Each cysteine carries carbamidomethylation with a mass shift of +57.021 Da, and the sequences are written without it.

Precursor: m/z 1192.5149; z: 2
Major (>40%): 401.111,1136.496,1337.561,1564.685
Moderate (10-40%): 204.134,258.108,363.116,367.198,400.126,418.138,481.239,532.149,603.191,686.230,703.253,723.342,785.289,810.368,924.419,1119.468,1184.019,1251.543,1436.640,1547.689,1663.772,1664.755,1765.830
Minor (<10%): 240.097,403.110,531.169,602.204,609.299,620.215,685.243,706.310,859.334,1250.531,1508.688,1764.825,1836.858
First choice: QECMATVGAVSNPDNSNQNYGK
Reliability: very strong, 99%
Chemical formula: C95H150N30O38S2 | Mass error: -0.7 ppm | Bonds covered: 16 of 21 | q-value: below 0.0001 | Source protein: Large ribosomal subunit protein uL2 (rplB, Q5LW59) | Organism: Ruegeria pomeroyi
Peak assignments: 1136.496 is y10, 401.111 is b3-17, 1564.685 is y15, 1337.561 is y12, 418.138 is b3, 532.149 is b4-17, 924.419 is y8, 481.239 is y4, 1119.468 is y10-17, 810.368 is y7, 703.253 is b6-18, 1436.640 is y13, 204.134 is y2, 603.191 is b5-17, 258.108 is b2, 1663.772 is y16, 1547.689 is y15-17, 400.126 is b3-18, 363.116 is int CMA, 1765.830 is y17 13C, 367.198 is y3, 1184.019 is p-17(2+), 723.342 is y6, 1764.825 is y17, 531.169 is b4-18, 1250.531 is y11, 859.334 is b8-18, 620.215 is b5, 602.204 is b5-18, 240.097 is b2-18, 706.310 is y6-17, 609.299 is y5

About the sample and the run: Species listed for the study: Alteromonas macleodii and Ruegeria pomeroyi DSS-3. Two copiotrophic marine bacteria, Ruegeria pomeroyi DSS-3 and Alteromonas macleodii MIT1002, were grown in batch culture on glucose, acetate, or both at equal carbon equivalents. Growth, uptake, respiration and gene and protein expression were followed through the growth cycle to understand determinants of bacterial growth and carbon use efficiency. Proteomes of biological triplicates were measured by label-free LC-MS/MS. Experimental condition: strain: DSS-3; material: cells; medium: acetate. Proteolysis: trypsin. The instrument was Orbitrap Fusion.